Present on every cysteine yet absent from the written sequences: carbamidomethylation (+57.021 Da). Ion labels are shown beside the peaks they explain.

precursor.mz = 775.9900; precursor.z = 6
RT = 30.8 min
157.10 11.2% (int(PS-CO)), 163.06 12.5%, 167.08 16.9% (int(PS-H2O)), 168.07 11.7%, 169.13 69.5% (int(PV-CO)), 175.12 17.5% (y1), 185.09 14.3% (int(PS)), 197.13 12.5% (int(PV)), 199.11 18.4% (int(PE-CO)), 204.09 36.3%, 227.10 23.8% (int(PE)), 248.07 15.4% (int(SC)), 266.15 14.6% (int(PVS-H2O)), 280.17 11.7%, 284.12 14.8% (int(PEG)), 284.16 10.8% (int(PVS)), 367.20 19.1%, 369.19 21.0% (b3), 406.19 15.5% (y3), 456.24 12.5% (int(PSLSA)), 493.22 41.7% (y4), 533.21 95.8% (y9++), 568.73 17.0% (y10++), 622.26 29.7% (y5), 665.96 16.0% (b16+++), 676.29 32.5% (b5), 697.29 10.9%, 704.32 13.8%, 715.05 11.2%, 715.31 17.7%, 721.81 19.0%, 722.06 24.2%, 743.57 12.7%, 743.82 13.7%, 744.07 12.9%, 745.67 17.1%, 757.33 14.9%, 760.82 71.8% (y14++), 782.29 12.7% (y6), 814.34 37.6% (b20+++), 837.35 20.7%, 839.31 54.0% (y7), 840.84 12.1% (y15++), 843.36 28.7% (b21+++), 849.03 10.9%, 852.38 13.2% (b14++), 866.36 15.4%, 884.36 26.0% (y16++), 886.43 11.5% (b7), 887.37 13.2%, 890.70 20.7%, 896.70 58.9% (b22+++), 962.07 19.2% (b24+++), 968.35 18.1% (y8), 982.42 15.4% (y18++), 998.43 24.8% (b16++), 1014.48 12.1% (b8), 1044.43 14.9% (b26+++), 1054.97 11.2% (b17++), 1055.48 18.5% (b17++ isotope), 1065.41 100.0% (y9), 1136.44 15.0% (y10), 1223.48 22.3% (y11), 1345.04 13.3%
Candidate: RPDFCPLQCPAHSHYELCGDSCPVSCPSLSAPEGCESACR
Match confidence: near certain, 99%
Also possible: -
Mods: only the fixed ones; Elemental formula: C189H288N58O66S7; Monoisotopic mass: 4649.9008 Da; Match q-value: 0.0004; Order taken from the database: R1-D3, F4-C5, P6-L7, C9-H14, Y15-E16, C18-D20, P23-V24, P27-L29, A38-C39

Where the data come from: Protein cleavage by trypsin. The technique used to fragment the peptides was HCD.